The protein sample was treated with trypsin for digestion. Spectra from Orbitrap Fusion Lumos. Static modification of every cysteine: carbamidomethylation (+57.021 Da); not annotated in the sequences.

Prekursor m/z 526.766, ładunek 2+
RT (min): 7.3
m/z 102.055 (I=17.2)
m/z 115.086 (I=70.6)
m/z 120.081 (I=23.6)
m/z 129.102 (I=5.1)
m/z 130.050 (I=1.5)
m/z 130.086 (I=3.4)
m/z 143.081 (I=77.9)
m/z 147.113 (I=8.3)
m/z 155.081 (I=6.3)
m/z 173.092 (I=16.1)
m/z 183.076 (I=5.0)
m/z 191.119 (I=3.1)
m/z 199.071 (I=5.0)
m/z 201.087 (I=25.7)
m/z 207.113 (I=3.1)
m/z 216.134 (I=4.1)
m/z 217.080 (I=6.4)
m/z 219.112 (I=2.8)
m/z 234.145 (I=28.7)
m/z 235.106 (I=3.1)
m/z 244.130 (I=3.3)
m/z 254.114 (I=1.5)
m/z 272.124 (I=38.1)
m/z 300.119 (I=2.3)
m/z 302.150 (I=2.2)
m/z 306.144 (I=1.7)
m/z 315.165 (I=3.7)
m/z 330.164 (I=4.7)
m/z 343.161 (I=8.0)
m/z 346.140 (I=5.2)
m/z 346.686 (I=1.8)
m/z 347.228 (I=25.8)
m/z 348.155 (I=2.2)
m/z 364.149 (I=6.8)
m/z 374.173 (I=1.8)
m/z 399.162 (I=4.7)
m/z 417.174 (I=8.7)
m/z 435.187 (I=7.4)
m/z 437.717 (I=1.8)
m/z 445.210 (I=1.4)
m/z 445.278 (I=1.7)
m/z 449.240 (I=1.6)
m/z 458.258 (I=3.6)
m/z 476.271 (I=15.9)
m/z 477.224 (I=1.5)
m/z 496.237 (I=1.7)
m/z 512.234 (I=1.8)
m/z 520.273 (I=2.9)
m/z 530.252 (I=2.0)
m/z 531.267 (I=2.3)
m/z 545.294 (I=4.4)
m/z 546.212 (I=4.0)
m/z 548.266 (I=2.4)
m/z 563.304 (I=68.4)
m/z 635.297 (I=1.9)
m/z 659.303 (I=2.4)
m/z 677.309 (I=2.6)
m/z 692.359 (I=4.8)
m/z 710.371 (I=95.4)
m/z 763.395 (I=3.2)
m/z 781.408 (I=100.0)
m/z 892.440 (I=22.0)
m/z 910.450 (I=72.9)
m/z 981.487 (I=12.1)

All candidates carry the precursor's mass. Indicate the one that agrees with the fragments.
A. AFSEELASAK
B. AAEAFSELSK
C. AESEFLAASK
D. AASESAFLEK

Select B (AAEAFSELSK). Compare the matched b and y ions: 6 for A, 12 for B, 5 for C and 4 for D.

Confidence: 99%
Labelled peaks:
  102.055 Imm-E
  115.086 a(2)
  120.081 Imm-F
  129.102 y(1)-H2O
  130.086 y(1)-NH3
  143.081 b(2)
  147.113 y(1)
  173.092 AE-CO internal
  183.076 AE-H2O internal
  191.119 AF-CO internal
  199.071 SE-H2O internal
  201.087 AE internal
  207.113 FS-CO internal
  216.134 y(2)-H2O
  217.080 SE internal
  219.112 AF internal
  234.145 y(2)
  235.106 FS internal
  244.130 a(3)
  254.114 b(3)-H2O
  272.124 b(3)
  306.144 AFS internal
  315.165 a(4)
  330.164 SEL internal
  343.161 b(4)
  346.140 FSE-H2O internal
  346.686 y(6)-H2O++
  347.228 y(3)
  348.155 EAF internal
  364.149 FSE internal
  435.187 EAFS internal
  458.258 y(4)-H2O
  476.271 y(4)
  545.294 y(5)-H2O
  563.304 y(5)
  692.359 y(6)-H2O
  710.371 y(6)
  763.395 y(7)-H2O
  781.408 y(7)
  892.440 y(8)-H2O
  910.450 y(8)
  981.487 y(9)